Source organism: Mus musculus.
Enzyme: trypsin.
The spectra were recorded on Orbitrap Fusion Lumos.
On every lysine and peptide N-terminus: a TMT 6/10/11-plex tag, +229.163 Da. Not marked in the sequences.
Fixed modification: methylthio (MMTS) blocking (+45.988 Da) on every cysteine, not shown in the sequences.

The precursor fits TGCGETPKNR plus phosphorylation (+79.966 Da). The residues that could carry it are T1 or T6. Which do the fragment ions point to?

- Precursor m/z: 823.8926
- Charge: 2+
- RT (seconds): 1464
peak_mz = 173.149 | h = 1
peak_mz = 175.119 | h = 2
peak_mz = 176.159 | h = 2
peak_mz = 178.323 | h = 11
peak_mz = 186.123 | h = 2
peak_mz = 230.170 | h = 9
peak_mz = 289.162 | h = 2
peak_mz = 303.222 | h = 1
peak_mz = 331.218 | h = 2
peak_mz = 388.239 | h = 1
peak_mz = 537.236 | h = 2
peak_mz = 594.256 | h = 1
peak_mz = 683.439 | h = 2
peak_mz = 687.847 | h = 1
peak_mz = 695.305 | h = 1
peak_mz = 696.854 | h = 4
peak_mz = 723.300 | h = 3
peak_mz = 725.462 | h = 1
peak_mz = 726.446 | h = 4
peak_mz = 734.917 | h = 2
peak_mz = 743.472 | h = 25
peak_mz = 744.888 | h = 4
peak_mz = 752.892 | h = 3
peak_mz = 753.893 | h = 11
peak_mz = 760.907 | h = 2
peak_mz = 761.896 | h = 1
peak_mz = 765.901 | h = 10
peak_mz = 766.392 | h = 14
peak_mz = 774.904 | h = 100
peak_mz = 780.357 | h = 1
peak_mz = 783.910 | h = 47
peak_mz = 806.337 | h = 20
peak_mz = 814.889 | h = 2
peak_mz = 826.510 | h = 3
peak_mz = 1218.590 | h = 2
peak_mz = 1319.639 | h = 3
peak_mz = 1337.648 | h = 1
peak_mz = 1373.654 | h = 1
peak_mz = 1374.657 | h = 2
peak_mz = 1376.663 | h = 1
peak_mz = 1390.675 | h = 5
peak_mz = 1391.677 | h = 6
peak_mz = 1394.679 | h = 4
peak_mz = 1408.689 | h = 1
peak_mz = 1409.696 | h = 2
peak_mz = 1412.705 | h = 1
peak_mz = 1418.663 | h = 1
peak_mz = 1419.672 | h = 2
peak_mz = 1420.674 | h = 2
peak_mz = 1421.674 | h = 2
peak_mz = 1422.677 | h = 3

What is seen for b1 at 331.218, b3 at 537.236 and b5 at 723.300 fits T6 and does not fit T1. The answer is T6, corresponding to TGCGET[Phospho]PKNR.

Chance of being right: 99%
Matched peaks:
- y1, 175.119
- tag ion, 230.170
- y2, 289.162
- a1, 303.222
- b1, 331.218
- b2, 388.239
- b3, 537.236
- b4, 594.256
- b9-H3PO4++, 687.847
- a5, 695.305
- b5, 723.300
- y4-H2O, 725.462
- y4-NH3, 726.446
- y4, 743.472
- precursor-H3PO4++, 774.904
- b6-H3PO4, 806.337
- precursor-H2O++, 814.889
- y5-H3PO4, 826.510
- y9-H3PO4, 1218.590